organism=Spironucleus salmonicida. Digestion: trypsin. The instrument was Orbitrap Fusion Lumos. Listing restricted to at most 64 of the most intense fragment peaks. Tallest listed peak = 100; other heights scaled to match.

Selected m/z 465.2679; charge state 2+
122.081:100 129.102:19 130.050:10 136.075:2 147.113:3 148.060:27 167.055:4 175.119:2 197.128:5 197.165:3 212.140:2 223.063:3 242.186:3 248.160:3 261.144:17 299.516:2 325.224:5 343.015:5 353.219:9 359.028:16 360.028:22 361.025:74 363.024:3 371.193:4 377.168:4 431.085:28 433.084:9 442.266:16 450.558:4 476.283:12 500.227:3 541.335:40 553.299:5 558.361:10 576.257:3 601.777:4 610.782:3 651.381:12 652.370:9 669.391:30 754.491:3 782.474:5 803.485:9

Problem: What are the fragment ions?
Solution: 130.050 -> y1-H2O | 148.060 -> y1 | 242.186 -> b2 | 261.144 -> y2 | 353.219 -> b3-H2O | 371.193 -> y3-H2O | 442.266 -> b4 | 541.335 -> b5 | 651.381 -> b6-H2O | 652.370 -> b6-NH3 | 669.391 -> b6 | 782.474 -> b7

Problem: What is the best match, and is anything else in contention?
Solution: KLEAVQIE [0.99]